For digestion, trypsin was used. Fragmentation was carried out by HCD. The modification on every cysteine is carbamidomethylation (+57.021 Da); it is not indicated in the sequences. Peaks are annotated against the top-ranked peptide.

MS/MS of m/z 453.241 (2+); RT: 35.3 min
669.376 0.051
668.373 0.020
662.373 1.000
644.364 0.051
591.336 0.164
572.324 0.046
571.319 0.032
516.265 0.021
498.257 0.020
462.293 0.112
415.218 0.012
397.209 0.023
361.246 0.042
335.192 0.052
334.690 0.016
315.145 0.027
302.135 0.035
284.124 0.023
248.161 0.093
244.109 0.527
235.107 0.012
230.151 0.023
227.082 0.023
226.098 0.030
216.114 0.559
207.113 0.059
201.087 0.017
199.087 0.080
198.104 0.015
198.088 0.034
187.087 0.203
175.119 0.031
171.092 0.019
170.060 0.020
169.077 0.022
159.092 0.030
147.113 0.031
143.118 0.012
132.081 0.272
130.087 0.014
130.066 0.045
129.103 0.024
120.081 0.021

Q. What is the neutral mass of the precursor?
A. The m/z less the proton mass (1.00728), all multiplied by 2, is 904.467 Da.

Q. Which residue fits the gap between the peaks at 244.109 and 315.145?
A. Gap of 71.036 observed, consistent with residue mass 71.037 for alanine (A).

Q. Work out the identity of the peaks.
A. 147.113 (y1 +K), 248.161 (y2 +T), 361.246 (y3 +L), 462.293 (y4 +T), 591.336 (y5 +E), 662.373 (y6 +A), 244.109 (b2 +GW), 315.145 (b3 +A), 129.103 (y1-H2O), 130.087 (y1-NH3), 230.151 (y2-H2O), 644.364 (y6-H2O), 226.098 (b2-H2O), 216.114 (a2), 201.087 (internal-AE), 284.124 (internal-AET-H2O), 302.135 (internal-AET), 415.218 (internal-AETL), 159.092 (immonium W)

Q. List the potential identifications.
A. GWAETLTK [confident]

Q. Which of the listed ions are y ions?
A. y1, y2, y3, y4, y5 and y6.

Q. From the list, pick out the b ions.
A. b2 and b3.